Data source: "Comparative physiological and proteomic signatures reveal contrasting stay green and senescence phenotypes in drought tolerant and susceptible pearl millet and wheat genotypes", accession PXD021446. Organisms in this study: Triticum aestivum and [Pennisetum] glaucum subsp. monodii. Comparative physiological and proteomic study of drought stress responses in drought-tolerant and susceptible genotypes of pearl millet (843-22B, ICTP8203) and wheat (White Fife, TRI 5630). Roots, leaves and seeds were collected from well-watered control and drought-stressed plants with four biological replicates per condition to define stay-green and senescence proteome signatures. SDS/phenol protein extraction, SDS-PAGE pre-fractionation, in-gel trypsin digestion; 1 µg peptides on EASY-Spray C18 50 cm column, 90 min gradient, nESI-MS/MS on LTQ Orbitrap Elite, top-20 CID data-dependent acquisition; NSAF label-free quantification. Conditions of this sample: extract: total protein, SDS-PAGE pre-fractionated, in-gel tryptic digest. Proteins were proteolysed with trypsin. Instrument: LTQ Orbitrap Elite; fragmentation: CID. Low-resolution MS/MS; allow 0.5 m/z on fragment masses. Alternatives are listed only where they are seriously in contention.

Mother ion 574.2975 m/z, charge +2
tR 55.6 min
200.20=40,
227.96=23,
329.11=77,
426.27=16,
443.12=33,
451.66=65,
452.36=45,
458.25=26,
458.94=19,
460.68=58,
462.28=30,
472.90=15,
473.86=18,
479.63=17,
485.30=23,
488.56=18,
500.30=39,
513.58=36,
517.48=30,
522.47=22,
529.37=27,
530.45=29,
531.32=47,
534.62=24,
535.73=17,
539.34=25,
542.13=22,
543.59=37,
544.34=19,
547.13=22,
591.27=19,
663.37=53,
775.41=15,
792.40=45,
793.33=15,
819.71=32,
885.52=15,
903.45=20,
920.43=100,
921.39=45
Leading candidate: NIQEYK(+43.01)GPR - 0.90
Elemental formula: C49H78N16O16; Calculated monoisotopic mass: 1146.5782 Da; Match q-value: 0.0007; Measured neutral mass: 1146.580 Da
Matched peaks:
200.20=40 (a_2),
227.96=23 (unknown),
329.11=77 (y_3),
426.27=16 (unknown),
443.12=33 (unknown),
451.66=65 (unknown),
452.36=45 (unknown),
458.25=26 (unknown),
458.94=19 (unknown),
460.68=58 (y_7++),
462.28=30 (unknown),
472.90=15 (unknown),
473.86=18 (unknown),
479.63=17 (unknown),
485.30=23 (b_4),
488.56=18 (unknown),
500.30=39 (y_4),
513.58=36 (unknown),
517.48=30 (y_8++),
522.47=22 (unknown),
529.37=27 (unknown),
530.45=29 (unknown),
531.32=47 (unknown),
534.62=24 (unknown),
535.73=17 (unknown),
539.34=25 (unknown),
542.13=22 (unknown),
543.59=37 (unknown),
544.34=19 (unknown),
547.13=22 (unknown),
591.27=19 (unknown),
663.37=53 (y_5),
775.41=15 (y_6-NH3),
792.40=45 (y_6),
793.33=15 (y_6 13C),
819.71=32 (unknown),
885.52=15 (unknown),
903.45=20 (y_7-NH3),
920.43=100 (y_7),
921.39=45 (y_7 13C)